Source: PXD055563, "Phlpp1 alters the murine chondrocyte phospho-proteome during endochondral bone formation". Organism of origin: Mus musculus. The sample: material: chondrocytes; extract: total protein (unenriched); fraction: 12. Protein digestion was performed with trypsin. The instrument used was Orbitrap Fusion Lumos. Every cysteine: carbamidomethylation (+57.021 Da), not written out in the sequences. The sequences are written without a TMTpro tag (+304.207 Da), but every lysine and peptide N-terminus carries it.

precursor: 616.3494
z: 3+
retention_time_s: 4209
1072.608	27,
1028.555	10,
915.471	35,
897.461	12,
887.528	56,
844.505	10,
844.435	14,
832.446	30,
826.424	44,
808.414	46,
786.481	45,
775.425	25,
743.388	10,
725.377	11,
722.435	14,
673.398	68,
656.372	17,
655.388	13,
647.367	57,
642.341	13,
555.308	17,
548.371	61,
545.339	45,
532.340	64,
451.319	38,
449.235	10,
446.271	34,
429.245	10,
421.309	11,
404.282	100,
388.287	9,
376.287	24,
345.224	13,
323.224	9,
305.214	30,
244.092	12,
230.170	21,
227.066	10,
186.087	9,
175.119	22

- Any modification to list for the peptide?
  Nope.

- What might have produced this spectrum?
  {"VQDQGQTLQVTGLR": "almost certain, 99%"}

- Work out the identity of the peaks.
  175.119 (y1), 186.087 (QG internal), 244.092 (QD internal), 305.214 (whole tag), 345.224 (y3), 376.287 (a1), 404.282 (b1), 429.245 (y4-NH3), 446.271 (y4), 532.340 (b2), 545.339 (y5), 647.367 (b3), 655.388 (y6-H2O), 656.372 (y6-NH3), 673.398 (y6), 775.425 (b4), 786.481 (y7), 832.446 (b5), 887.528 (y8), 1072.608 (y10)

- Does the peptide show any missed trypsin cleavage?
  It has none.

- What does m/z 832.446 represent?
  That peak, m/z 832.446, is b5: the first 5 residues (VQDQG), charge 1+.